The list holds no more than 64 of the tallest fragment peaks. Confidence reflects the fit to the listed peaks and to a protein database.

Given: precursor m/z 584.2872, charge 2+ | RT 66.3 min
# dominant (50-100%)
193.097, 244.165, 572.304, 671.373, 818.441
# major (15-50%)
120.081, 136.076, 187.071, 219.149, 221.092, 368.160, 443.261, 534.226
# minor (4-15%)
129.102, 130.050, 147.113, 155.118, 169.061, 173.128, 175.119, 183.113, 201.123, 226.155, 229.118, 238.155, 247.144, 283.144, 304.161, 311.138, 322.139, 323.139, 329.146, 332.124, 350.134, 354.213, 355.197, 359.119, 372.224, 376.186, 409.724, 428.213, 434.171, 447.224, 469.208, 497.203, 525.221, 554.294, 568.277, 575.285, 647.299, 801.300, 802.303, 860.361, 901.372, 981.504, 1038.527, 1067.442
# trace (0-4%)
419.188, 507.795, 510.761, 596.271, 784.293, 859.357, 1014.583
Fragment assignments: y6 at 671.373; y7 at 818.441; y5 at 572.304; y2 at 244.165; int GY-CO at 193.097; Y immonium at 136.076; F immonium at 120.081; y4 at 443.261; b2 at 187.071; int GYF at 368.160; int GY at 221.092; int FV-CO at 219.149; int YF-CO at 283.144; b3 at 350.134; p-H2O^2 at 575.285; y8 at 981.504; int FV at 247.144; a4 at 469.208; int YF at 311.138; y3-NH3 at 355.197; a3 at 322.139; y7^2 at 409.724; y5-H2O at 554.294; b2-H2O at 169.061; y2-H2O at 226.155; b4 at 497.203; y3 at 372.224; y1-H2O at 129.102; y1 at 147.113; y3-H2O at 354.213; b3-H2O at 332.124; int EAQ at 329.146; int FVE at 376.186; a5 at 568.277; int VE at 229.118; int VE-CO at 201.123; int VEAQ at 428.213; y9 at 1038.527; int FVEA at 447.224; b5 at 596.271; y9-H2O^2 at 510.761
Best candidate: Q(deam)GYFVEAQPK
Estimated probability: 99%
Modified residues: deamidation on Q1
Chemical formula: C54H78N12O17
Share of listed intensity explained: 84%
Bonds covered: 9 of 9
Source protein: Serum amyloid P-component (APCS, P02743)
Protein's organism: Homo sapiens
Precursor neutral mass: 1166.560 Da
Order taken from the database: none

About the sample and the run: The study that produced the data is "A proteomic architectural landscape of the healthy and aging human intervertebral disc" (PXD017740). The biological material was derived from Homo sapiens. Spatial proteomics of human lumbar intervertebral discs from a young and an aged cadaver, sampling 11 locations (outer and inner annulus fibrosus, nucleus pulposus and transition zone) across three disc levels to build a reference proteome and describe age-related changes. Recorded for this sample: material: intervertebral disc; extract: 4M guanidine hydrochloride extract, tryptic peptides; fraction: high pH reversed-phase fraction 2. Proteins were cut into peptides with trypsin. The fragmentation method was HCD, and the measurements were made on Orbitrap Fusion Lumos.